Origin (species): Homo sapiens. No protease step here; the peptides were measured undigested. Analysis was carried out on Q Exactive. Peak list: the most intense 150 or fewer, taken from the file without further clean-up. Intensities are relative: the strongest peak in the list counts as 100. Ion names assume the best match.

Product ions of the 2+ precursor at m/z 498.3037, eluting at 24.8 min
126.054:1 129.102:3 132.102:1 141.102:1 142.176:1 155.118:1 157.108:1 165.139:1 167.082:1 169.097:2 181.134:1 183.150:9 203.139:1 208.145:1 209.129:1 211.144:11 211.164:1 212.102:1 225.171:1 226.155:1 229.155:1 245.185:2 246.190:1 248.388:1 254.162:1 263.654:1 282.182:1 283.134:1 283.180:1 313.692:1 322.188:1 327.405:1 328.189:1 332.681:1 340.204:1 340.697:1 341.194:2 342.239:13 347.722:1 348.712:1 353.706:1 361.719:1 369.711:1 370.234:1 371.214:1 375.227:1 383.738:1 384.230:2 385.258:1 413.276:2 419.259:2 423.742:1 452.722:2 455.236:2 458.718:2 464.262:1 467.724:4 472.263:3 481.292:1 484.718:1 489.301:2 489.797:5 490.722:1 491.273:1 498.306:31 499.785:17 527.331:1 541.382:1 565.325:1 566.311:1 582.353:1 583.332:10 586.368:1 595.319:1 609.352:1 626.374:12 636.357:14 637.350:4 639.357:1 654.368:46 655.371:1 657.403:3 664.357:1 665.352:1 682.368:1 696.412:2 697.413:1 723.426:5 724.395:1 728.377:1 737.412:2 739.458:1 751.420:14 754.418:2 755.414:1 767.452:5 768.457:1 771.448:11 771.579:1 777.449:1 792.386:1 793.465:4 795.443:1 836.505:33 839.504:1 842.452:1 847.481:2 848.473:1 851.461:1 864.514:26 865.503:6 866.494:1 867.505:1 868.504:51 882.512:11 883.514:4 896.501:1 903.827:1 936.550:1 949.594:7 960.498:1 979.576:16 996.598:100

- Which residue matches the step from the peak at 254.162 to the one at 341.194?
  Gap 87.032: serine (S), residue mass 87.032.

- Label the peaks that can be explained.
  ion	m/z
y1 +L	132.102
y2 +L	245.185
y3 +P	342.239
y4 +A	413.276
y8	839.504
b2 +RP	254.162
b3 +S	341.194
b4 +N	455.236
b5 +K	583.332
b6 +A	654.368
b7 +P	751.420
b5-18	565.325
b5-17	566.311
b6-18	636.357
b8-17	847.481
a6	626.374
a7	723.426
precursor-18^2+	489.301
precursor^2+	498.306
int(APL)	282.182
int(PSNKAP)	595.319
y2 M+1	246.190
b6 M+1	655.371

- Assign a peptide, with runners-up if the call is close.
  RPSNKAPLL
Est. probability: 99%

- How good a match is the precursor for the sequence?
  The theoretical m/z is 498.3035, which gives an error of +0.5 ppm.